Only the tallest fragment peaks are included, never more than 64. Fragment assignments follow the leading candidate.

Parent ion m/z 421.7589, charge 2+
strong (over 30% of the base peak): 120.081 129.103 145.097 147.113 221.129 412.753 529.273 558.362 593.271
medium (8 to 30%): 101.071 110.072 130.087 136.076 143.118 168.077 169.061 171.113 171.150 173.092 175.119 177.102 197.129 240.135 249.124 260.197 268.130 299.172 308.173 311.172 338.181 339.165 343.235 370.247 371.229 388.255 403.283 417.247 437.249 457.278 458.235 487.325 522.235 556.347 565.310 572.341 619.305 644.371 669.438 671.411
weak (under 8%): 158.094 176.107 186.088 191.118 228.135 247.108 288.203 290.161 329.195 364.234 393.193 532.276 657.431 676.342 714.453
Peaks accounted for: 147.113 [y1 +K], 260.197 [y2 +L], 388.255 [y3 +Q], 487.325 [y4 +V], 558.362 [y5 +A], 657.431 [y6 +V], 714.453 [y7 +G], 186.088 [b2 +QG], 129.103 [y1-H2O], 130.087 [y1-NH3], 370.247 [y3-H2O], 371.229 [y3-NH3], 168.077 [b2-H2O], 169.061 [b2-NH3], 268.130 [b3-NH3], 338.181 [b4-H2O], 339.165 [b4-NH3], 437.249 [b5-H2O], 565.310 [b6-H2O], 101.071 [a1], 158.094 [a2], 412.753 [parent-H2O++], 228.135 [internal GVA], 299.172 [internal AVQ]
Top hit: QGVAVQLK
Posterior probability: 99%
Other possibilities: none found
Modifications: none; Molecular formula: C37H67N11O11; Calculated mass: 841.5022 Da; Bonds covered: 7 of 7; Neutral mass: 841.503 Da; Peptide ends: one end was not made by the enzyme; Order not fixed by the main ion series: none

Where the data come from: The digestion used trypsin. The spectra were recorded with HCD fragmentation.